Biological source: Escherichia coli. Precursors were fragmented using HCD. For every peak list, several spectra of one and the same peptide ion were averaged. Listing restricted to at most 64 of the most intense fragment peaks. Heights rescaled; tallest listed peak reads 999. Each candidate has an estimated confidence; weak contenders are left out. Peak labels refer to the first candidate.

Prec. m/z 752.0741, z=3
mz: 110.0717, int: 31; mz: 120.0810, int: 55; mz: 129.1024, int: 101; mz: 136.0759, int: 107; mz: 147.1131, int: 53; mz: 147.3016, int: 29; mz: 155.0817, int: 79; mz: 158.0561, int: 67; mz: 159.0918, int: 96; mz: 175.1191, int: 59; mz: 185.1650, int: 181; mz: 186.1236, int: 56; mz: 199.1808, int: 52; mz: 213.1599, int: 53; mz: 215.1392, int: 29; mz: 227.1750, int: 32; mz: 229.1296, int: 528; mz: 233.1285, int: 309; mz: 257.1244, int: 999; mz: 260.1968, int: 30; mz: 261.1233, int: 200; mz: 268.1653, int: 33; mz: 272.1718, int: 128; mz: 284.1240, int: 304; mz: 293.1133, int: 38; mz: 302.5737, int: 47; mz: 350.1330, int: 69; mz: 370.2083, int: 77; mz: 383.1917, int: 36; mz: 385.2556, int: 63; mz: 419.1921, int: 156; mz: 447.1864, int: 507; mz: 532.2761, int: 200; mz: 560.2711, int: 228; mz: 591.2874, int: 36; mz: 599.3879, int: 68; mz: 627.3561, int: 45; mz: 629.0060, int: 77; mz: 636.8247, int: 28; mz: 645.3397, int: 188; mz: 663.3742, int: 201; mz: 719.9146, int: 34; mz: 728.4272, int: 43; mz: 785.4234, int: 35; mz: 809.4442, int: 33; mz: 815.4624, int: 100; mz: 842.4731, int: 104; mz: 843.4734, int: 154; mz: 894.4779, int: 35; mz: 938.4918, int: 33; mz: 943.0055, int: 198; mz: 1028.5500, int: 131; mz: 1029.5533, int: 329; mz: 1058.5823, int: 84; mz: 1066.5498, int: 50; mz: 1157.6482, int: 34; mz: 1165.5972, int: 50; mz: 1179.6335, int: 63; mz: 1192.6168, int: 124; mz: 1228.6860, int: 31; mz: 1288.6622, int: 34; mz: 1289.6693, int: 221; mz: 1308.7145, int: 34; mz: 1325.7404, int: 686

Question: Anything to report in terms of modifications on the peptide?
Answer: Yes: carbamylation on the N-terminus.

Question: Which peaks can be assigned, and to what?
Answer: 129.1024 (y1-H2O), 136.0759 (imm. Y), 147.1131 (y1), 155.0817 (int. PG), 158.0561 (b2), 185.1650 (int. VI-CO), 186.1236 (int. KG), 213.1599 (int. VI), 229.1296 (a3), 257.1244 (b3), 260.1968 (y2), 268.1653 (int. IPG), 284.1240 (int. PGE), 293.1133 (int. EY), 350.1330 (int. GEY), 370.2083 (b4), 383.1917 (int. PAVD), 447.1864 (int. PGEY), 560.2711 (int. PGEYI), 663.3742 (y12²⁺), 719.9146 (y13²⁺), 815.4624 (y7), 894.4779 (y16²⁺), 943.0055 (y17²⁺), 1058.5823 (y9), 1157.6482 (y10), 1228.6860 (y11), 1308.7145 (y12-NH3), 1325.7404 (y12)

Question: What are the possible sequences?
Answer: [Carbamyl]-GGVIPGEYIPAVDKGIQEQLK, probability 0.99

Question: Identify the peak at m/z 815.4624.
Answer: Assignment for m/z 815.4624: y7, i.e. the last 7 residues (GIQEQLK), charge 1+.

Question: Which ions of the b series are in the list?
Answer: b2, b3 and b4.